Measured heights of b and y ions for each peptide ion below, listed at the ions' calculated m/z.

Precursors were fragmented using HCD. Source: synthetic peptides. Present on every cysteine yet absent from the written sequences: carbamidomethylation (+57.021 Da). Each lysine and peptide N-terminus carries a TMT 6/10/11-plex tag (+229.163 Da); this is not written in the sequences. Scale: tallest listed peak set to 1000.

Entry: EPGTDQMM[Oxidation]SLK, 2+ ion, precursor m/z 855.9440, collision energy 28
359.2128; 1000 [b1]
376.2757; 220 [y1]
456.2656; 20 [b2]
489.3598; 60 [y2]
513.2870; 30 [b3]
576.3918; 90 [y3]
614.3347; 40 [b4]
676.8412; 690 [y10^2]
723.4272; 40 [y4]
729.3616; 390 [b5]
854.4677; 40 [y5]
857.4202; 50 [b6]
982.5263; 180 [y6]
988.4607; 40 [b7]
1097.5532; 30 [y7]
1135.4961; 20 [b8]
1198.6010; 20 [y8]
1222.5282; 20 [b9]
1335.6122; 40 [b10]
1352.6752; 330 [y10]

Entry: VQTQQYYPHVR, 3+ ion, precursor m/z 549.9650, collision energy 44
175.1190; 570 [y1]
206.1268; 80 [y3^2]
254.6532; 170 [y4^2]
274.1874; 160 [y2]
329.2386; 690 [b1]
411.2463; 210 [y3]
457.2972; 840 [b2]
508.2990; 1000 [y4]
558.3448; 360 [b3]
671.3624; 250 [y5]
686.4034; 330 [b4]
814.4620; 220 [b5]
834.4257; 170 [y6]
962.4843; 80 [y7]
977.5254; 20 [b6]

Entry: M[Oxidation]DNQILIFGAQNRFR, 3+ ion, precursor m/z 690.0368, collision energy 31
175.1190; 1000 [y1]
498.2621; 200 [y8^2]
734.3340; 400 [b4]
788.9390; 600 [y13^2]
846.4525; 200 [y14^2]
847.4181; 400 [b5]
848.4485; 200 [y7]
960.5022; 200 [b6]